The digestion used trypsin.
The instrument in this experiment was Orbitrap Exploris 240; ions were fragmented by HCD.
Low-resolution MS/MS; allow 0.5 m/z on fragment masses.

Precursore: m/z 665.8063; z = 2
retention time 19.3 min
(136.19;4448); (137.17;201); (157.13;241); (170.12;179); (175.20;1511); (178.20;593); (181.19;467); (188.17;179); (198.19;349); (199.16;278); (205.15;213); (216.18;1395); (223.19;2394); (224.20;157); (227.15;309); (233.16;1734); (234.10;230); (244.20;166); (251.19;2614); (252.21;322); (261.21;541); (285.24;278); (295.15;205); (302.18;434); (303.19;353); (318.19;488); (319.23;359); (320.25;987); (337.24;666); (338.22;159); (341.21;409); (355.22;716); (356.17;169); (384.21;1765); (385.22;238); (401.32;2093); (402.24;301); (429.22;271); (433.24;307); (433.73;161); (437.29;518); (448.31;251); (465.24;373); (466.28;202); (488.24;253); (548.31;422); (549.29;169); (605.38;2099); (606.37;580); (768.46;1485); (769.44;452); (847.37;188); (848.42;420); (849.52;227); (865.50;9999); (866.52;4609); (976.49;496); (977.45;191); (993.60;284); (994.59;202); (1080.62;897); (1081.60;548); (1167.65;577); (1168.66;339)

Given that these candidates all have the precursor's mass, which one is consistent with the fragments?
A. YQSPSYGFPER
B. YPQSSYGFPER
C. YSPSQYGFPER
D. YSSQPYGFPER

Chosen: D (YSSQPYGFPER). b and y ions matched to peaks: 8 for A, 9 for B, 11 for C and 15 for D.

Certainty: very high, 99%
Fragment assignments: 175.20: y1, 401.32: y3, 548.31: y4, 605.38: y5, 768.46: y6, 865.50: y7, 993.60: y8, 1080.62: y9, 1167.65: y10, 251.19: b2, 466.28: b4, 157.13: y1-H2O, 384.21: y3-NH3, 848.42: y7-NH3, 976.49: y8-NH3, 233.16: b2-H2O, 320.25: b3-H2O, 448.31: b4-H2O, 223.19: a2, 385.22: y3-NH3 M+1, 402.24: y3 M+1, 549.29: y4 M+1, 606.37: y5 M+1, 769.44: y6 M+1, 849.52: y7-NH3 M+1, 866.52: y7 M+1, 977.45: y8-NH3 M+1, 994.59: y8 M+1, 1081.60: y9 M+1, 1168.66: y10 M+1